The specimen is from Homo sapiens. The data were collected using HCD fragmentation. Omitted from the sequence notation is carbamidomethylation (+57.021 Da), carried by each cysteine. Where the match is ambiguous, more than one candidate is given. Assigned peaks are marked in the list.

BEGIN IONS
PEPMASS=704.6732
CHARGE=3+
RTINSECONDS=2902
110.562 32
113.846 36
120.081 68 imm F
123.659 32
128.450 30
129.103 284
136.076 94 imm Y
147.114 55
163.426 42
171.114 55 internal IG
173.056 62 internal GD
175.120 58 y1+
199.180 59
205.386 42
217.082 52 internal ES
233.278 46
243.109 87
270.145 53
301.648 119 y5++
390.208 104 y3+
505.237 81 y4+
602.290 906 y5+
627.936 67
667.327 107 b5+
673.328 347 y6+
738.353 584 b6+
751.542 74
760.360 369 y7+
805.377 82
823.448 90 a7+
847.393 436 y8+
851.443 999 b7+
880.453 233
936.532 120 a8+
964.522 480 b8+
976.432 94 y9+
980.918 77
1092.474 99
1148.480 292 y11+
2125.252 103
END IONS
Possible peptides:
* RAFYEALIGDESSAPDSQR (0.99)
Mods: none; Chemical formula: C90H138N26O33; Precursor error: +2.7 ppm; Share of listed intensity explained: 78%; Source protein: G patch domain and ankyrin repeat-containing protein 1 (GPANK1, O95872); Position in protein: 41-59; Taxon: Homo sapiens; Neutral mass: 2110.998 Da